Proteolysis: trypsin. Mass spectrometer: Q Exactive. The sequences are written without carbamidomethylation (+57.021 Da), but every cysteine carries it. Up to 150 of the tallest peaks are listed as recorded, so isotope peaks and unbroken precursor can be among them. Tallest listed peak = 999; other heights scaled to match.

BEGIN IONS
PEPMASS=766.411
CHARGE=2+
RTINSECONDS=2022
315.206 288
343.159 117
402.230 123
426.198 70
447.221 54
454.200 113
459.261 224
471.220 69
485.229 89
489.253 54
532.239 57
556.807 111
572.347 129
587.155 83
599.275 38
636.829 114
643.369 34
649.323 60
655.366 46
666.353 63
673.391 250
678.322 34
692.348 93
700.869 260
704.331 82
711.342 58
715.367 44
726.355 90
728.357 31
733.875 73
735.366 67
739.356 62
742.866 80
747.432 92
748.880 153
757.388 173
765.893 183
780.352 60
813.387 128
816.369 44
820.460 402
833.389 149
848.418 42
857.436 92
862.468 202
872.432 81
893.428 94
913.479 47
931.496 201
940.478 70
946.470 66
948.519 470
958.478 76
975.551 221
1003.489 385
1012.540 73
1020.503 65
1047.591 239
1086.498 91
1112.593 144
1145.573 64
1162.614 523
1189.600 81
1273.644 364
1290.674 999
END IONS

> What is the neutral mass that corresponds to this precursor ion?
From (m/z − 1.00728) × 2 we get 1530.807 Da.

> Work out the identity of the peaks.
315.206 y3 +PAK, 402.230 y4 +S, 459.261 y5 +G, 572.347 y6 +L, 673.391 y7 +T, 820.460 y8 +F, 948.519 y9 +Q, 1047.591 y10 +V, 1162.614 y11 +D, 1290.674 y12 +Q, 485.229 b4, 931.496 y9-NH3, 1145.573 y11-NH3, 1273.644 y12-NH3, 636.829 y12-H2O^2, 700.869 y13-H2O^2, 1112.593 b10-H2O, 471.220 QQDV internal

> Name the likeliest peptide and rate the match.
LQQDVQFTLGSPAK
Confidence in the match: very high, 99%
Competing matches: -

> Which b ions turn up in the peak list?
b4.

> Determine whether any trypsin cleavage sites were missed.
Count: 0.

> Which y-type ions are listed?
y3, y4, y5, y6, y7, y8, y9, y10, y11 and y12.